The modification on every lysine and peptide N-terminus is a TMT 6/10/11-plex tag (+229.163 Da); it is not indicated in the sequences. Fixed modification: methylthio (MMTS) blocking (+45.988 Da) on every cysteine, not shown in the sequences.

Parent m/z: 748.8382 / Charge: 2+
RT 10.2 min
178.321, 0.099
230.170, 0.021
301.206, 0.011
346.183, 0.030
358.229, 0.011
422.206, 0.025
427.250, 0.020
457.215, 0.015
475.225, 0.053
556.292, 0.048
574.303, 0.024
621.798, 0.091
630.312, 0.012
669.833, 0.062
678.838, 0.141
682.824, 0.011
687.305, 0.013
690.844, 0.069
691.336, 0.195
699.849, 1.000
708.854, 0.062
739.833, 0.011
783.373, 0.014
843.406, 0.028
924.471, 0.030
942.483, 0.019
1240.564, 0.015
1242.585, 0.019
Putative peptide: AGS[+79.9663]EPRDEGGGR (confident, 99%)
Bonds covered: 5 of 11
Protein match: CXXC-type zinc finger protein 1 (Cxxc1, Q9CWW7)
Position in protein: 98-109
Neutral mass: 1495.662 Da
Stretches of unproven order: S3-E4, P5-D7, G9-R12
Fragment ions:
178.321, 0.099 unknown
230.170, 0.021 tag ion
301.206, 0.011 b1
346.183, 0.030 y4
358.229, 0.011 b2
422.206, 0.025 y8++
427.250, 0.020 b3-H3PO4
457.215, 0.015 y5-H2O
475.225, 0.053 y5
556.292, 0.048 b4-H3PO4
574.303, 0.024 unknown
621.798, 0.091 unknown
630.312, 0.012 unknown
669.833, 0.062 unknown
678.838, 0.141 unknown
682.824, 0.011 unknown
687.305, 0.013 unknown
690.844, 0.069 unknown
691.336, 0.195 unknown
699.849, 1.000 precursor-H3PO4++
708.854, 0.062 unknown
739.833, 0.011 precursor-H2O++
783.373, 0.014 unknown
843.406, 0.028 y8
924.471, 0.030 b7-H3PO4
942.483, 0.019 unknown
1240.564, 0.015 unknown
1242.585, 0.019 unknown

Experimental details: Sample origin: Mus musculus. Sample details: strain: C57BL/6J; material: quadriceps muscle; extract: TiO2 phosphopeptide enrichment (acetyl-lysine flow-through); sex: female; mixed groups: young, aged, aged + Corylin, pooled reference. Enzymatic digestion was performed using trypsin. These spectra were measured on Orbitrap Fusion Lumos.